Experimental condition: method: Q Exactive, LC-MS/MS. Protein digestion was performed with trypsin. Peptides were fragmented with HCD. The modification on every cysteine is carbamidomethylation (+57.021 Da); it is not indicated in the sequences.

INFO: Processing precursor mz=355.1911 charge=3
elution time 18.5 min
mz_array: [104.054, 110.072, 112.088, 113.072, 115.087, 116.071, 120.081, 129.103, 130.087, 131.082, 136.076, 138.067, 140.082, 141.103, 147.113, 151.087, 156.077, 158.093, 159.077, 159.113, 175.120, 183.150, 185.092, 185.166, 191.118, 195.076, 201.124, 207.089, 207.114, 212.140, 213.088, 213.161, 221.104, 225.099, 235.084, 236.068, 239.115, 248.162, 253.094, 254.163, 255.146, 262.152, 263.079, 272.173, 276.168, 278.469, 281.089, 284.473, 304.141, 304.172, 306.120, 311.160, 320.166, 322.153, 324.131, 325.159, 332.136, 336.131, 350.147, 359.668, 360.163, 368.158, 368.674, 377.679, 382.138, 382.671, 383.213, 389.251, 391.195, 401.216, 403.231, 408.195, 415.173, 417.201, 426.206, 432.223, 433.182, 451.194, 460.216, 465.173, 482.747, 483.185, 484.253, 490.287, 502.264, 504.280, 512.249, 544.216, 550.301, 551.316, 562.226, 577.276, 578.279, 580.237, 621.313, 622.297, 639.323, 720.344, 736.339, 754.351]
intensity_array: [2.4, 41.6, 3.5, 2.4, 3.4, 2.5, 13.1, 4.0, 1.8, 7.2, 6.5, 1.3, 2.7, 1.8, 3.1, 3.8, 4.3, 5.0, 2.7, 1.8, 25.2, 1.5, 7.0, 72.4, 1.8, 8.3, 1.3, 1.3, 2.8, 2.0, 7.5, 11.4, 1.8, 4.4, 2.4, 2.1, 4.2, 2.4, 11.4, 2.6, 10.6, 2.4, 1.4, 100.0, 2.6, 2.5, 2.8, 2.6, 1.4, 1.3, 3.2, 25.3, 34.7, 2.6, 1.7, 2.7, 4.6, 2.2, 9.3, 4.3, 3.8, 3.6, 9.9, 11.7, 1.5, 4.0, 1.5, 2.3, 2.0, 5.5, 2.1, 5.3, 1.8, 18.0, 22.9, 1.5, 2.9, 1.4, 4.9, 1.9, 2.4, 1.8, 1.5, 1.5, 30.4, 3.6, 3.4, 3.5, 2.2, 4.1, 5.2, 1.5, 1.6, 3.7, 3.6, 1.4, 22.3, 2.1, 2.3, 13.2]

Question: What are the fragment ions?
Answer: 110.072 is imm(H), 112.088 is imm(R-NH3), 158.093 is y1-NH3, 175.120 is y1, 185.092 is int(PD-CO), 185.166 is a2, 213.088 is int(PD), 213.161 is b2, 221.104 is int(HT-H2O), 225.099 is int(DH-CO), 239.115 is int(HT), 253.094 is int(DH), 254.163 is y2-H2O, 255.146 is y2-NH3, 272.173 is y2, 284.473 is y7^3, 311.160 is y5-H2O^2, 320.166 is y5^2, 350.147 is int(PDH), 368.158 is int(HTE), 368.674 is y6-H2O^2, 377.679 is y6^2, 401.216 is y3, 417.201 is y7-H2O^2, 426.206 is y7^2, 451.194 is int(PDHT), 482.747 is y8^2, 483.185 is int(DHTE), 484.253 is y4-H2O, 502.264 is y4, 580.237 is int(PDHTE), 621.313 is y5-H2O, 622.297 is y5-NH3, 639.323 is y5, 736.339 is y6-H2O, 754.351 is y6

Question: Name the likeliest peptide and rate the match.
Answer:
* VLPDHTEPR [99%]